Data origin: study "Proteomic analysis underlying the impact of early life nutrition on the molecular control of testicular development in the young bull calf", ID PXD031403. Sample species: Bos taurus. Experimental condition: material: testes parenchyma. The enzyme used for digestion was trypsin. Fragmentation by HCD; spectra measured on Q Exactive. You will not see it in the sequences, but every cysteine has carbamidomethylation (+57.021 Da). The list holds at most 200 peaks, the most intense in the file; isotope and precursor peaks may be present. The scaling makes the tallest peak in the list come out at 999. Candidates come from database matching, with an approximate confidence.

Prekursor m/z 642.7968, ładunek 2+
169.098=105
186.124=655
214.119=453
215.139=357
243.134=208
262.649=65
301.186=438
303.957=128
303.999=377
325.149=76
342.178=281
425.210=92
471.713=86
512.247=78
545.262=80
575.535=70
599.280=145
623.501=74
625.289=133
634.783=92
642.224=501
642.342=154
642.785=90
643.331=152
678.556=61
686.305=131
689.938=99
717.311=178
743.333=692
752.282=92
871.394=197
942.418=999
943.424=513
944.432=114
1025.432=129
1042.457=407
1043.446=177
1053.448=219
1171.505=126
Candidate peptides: {"LEGNQGSSSSYR": "near certain"}
Formula: C51H81N17O22; Theoretical neutral mass: 1283.5742 Da; Explained intensity: 27%; Bonds covered: 7 of 11; Species: Bos taurus; Observed mass: 1283.579 Da; Residues whose order the peaks leave open: G3-N4, S9-R12
Fragment annotation: 743.333 y_7 | 1042.457 y_10 | 215.139 a_2 | 243.134 b_2 | 871.394 y_8 | 599.280 b_6 | 686.305 b_7 | 1025.432 y_10-NH3 | 1171.505 y_11 | 512.247 y_4